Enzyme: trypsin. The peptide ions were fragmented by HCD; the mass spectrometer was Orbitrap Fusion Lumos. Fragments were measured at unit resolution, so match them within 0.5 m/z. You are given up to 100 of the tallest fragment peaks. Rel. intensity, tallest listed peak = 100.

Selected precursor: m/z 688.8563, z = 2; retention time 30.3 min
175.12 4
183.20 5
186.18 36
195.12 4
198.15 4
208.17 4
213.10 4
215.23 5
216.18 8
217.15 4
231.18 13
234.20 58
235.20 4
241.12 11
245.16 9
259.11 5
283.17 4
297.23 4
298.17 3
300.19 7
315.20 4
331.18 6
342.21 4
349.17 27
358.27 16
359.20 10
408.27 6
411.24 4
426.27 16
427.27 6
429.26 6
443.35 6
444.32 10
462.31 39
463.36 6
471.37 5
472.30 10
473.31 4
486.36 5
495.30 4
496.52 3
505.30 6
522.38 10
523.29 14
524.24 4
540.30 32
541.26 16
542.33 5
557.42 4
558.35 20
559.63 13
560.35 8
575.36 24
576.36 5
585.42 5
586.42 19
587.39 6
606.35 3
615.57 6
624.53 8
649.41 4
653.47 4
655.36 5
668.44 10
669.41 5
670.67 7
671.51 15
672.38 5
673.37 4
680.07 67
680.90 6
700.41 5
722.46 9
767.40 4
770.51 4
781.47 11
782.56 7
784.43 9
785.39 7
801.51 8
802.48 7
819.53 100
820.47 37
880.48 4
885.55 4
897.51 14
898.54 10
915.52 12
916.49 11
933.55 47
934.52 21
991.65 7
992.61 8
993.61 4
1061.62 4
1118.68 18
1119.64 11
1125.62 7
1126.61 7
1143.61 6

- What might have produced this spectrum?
  1. EEGKNPFILDSK: 0.99

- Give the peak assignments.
  216.18: y2-18 | 231.18: a2 | 234.20: y2 | 241.12: b2-18 | 259.11: b2 | 331.18: y3-18 | 349.17: y3 | 426.27: b4-18 | 444.32: b4 or y4-18 | 462.31: y4 | 463.36: y4 isotope | 522.38: y9-18(2+) | 540.30: b5-18 | 557.42: y5-18 | 558.35: b5 | 575.36: y5 | 576.36: y5 isotope | 624.53: y11(2+) | 655.36: b6 | 680.07: precursor-18(2+) | 722.46: y6 | 784.43: b7-18 | 801.51: y7-18 | 819.53: y7 | 820.47: y7 isotope | 897.51: b8-18 | 915.52: b8 | 933.55: y8 | 934.52: y8 isotope | 1061.62: y9 | 1118.68: y10 | 1119.64: y10 isotope | 1125.62: b10-18 | 1143.61: b10

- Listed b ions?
  b2, b5, b6, b8 and b10.

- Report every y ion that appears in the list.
  y2, y3, y4, y5, y6, y7, y8, y9, y10 and y11.

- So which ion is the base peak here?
  At m/z 819.53: y7, corresponding to the last 7 residues (PFILDSK), charge 1+.